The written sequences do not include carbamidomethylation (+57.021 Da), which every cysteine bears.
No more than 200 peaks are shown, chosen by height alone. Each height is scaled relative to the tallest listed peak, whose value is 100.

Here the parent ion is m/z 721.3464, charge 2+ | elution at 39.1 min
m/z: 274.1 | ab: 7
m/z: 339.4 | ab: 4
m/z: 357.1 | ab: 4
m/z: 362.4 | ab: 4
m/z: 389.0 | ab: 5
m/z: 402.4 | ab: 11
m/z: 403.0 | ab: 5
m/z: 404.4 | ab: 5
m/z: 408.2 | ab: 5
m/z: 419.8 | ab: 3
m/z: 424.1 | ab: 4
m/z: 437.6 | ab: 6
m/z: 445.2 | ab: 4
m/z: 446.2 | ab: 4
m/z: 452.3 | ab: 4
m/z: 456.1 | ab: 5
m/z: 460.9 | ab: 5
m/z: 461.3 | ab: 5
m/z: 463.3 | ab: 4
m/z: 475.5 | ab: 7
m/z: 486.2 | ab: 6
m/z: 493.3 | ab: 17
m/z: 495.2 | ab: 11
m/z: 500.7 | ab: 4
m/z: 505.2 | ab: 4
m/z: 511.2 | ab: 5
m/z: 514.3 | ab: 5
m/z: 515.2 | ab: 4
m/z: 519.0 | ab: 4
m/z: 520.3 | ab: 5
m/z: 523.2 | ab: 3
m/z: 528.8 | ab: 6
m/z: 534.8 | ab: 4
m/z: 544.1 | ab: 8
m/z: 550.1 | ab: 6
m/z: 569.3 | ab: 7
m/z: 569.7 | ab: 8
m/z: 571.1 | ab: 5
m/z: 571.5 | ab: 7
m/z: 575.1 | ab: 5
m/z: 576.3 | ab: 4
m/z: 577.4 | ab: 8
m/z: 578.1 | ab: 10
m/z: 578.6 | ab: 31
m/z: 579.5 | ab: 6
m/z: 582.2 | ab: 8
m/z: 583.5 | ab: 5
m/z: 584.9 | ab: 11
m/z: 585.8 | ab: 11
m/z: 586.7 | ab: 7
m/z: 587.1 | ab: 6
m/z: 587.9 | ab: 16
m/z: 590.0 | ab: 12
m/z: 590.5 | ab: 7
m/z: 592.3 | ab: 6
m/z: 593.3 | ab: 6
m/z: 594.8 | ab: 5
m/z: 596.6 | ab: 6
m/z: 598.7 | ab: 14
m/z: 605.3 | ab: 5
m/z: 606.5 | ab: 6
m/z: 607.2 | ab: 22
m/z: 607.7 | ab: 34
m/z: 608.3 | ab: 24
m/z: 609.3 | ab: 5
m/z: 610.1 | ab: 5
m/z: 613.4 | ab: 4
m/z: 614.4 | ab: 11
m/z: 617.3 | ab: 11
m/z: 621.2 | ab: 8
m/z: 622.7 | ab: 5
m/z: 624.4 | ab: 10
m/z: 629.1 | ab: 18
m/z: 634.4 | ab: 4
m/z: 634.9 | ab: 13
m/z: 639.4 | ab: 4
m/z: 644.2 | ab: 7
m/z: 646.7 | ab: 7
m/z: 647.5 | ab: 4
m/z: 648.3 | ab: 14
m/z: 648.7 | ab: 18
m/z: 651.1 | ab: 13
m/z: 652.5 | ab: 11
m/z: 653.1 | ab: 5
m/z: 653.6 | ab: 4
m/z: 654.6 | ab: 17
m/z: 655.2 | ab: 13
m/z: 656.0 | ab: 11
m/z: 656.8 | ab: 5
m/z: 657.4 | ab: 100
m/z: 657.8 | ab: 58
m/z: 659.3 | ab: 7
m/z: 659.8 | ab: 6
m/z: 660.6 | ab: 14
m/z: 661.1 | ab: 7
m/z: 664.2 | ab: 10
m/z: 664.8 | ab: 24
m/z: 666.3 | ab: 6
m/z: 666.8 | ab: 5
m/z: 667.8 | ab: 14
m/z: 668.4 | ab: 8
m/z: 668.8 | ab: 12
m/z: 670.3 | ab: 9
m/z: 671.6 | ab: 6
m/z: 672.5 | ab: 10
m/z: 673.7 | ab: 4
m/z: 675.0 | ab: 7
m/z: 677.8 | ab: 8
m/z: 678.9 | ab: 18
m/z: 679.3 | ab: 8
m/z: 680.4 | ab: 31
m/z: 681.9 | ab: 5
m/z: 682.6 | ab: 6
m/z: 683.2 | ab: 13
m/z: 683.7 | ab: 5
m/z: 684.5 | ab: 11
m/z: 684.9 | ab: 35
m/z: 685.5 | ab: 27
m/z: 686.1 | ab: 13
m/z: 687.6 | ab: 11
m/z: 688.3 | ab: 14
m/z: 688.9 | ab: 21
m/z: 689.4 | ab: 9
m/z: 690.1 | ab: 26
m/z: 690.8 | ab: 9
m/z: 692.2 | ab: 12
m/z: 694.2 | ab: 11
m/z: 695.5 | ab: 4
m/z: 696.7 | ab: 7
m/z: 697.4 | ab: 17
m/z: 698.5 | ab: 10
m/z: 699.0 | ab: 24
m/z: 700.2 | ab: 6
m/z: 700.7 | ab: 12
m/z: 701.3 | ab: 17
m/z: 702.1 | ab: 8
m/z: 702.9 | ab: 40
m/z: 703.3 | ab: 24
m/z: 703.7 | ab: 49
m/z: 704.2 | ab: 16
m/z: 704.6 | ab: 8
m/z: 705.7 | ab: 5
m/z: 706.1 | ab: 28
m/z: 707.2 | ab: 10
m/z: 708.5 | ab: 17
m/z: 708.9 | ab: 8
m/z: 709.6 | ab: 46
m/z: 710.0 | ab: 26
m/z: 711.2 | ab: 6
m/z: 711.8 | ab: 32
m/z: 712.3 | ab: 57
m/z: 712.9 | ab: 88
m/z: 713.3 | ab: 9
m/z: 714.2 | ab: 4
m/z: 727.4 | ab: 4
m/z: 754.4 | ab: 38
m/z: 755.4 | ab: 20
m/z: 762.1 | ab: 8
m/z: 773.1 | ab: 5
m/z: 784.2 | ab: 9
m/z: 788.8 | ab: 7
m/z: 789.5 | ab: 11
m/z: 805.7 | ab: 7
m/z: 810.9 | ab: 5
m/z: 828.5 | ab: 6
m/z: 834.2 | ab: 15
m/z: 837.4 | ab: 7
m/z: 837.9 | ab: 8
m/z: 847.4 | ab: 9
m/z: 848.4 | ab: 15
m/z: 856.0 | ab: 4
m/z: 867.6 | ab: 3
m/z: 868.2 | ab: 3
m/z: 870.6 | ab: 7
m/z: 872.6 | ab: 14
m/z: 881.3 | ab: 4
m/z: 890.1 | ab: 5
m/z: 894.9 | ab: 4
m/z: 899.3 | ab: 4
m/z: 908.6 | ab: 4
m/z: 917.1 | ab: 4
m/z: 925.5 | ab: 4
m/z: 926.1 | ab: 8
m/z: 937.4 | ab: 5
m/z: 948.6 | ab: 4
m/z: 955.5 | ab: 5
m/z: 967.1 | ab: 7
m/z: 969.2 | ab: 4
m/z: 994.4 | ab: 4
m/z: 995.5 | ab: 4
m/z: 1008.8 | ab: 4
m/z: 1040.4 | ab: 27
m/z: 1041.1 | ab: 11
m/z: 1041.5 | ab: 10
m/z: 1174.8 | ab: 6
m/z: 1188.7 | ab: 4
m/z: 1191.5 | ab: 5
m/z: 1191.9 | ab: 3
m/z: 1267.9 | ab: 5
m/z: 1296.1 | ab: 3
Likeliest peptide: unidentified
Neutral mass: 1440.678 Da

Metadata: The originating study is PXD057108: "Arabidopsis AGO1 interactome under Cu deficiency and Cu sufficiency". The specimen is from Arabidopsis thaliana. Experimental condition: strain: Col-0; material: seedlings; time: 12 days growth; extract: Strep-Tactin affinity purification of TST-AGO1 complexes. Proteins were proteolysed with trypsin. Measured on Orbitrap Fusion (CID). Fragments were measured at unit resolution, so match them within 0.5 m/z.